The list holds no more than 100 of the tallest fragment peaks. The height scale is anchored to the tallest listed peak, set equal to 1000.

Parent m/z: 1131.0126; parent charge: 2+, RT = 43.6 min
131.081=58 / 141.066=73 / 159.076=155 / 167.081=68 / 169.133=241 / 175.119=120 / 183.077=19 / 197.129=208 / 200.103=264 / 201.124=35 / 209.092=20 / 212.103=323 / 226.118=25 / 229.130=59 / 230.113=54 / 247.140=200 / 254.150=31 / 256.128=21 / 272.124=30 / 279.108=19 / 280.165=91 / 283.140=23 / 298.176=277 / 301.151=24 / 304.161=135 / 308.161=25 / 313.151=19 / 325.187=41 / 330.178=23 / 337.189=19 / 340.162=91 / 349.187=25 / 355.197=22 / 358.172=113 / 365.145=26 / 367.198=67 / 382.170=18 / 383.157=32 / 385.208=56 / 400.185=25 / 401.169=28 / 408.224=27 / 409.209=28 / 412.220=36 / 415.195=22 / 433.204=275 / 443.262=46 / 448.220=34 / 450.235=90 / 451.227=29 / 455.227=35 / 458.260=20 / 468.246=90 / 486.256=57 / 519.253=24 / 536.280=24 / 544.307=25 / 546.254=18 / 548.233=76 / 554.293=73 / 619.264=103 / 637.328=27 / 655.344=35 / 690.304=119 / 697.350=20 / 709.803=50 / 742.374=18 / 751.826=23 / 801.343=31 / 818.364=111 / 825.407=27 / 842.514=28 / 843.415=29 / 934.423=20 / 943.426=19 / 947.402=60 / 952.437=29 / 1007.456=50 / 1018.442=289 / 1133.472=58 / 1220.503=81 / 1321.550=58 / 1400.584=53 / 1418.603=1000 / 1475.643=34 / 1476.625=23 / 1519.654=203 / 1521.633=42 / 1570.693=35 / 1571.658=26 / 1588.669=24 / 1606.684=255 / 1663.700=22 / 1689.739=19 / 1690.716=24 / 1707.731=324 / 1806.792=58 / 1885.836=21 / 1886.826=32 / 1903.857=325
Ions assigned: a2 (131.081); b2-H2O (141.066); b2 (159.076); internal PV-CO (169.133); y1 (175.119); internal PV (197.129); internal AQ (200.103); internal VT (201.124); b3-H2O (212.103); internal QP (226.118); b3 (230.113); internal PVT-H2O (280.165); internal TAQ-H2O (283.140); internal PVT (298.176); internal TAQ (301.151); y2 (304.161); internal QPV (325.187); a4 (330.178); b4-H2O (340.162); b4 (358.172); internal PVTS (385.208); internal AEQA (400.185); internal PTSD (401.169); y3-H2O (415.195); y3 (433.204); b5 (455.227); internal PVTST (486.256); b6-H2O (536.280); y4 (548.233); b6 (554.293); y5 (619.264); b7-H2O (637.328); b7 (655.344); y6 (690.304); y13 2+ (709.803); b8 (742.374); y7-NH3 (801.343); y7 (818.364); b9-H2O (825.407); b9 (843.415); y18-H2O 2+ (943.426); y8 (947.402); y18 2+ (952.437); y19-H2O 2+ (1007.456); y9 (1018.442); y10 (1133.472); y11 (1220.503); y12 (1321.550); y13-H2O (1400.584); y13 (1418.603); y14 (1519.654); y15-H2O (1588.669); y15 (1606.684); y16-NH3 (1690.716); y16 (1707.731); y17 (1806.792); y18-H2O (1885.836); y18-NH3 (1886.826); y18 (1903.857)
Candidate peptides:
1. GTAQPVTSTPTSDAEQAADEER - 99%
Molecular formula: C90H145N27O41
Cleavages seen: 20 of 21
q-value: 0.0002
Neutral mass: 2260.011 Da

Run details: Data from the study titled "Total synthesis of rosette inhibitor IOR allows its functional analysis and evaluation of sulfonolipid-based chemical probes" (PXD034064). The study examines the function and protein binding partners of the bacterial sulfonolipid IOR-1A, an inhibitor of rosette formation in the choanoflagellate Salpingoeca rosetta. Synthetic photoaffinity IOR probes were applied to live cells or lysates of S. rosetta and of the bacteria Algoriphagus machipongonensis and Echinicola pacifica. After UV crosslinking, probe-bound proteins were enriched and identified by chemical proteomics. Protein cleavage by trypsin.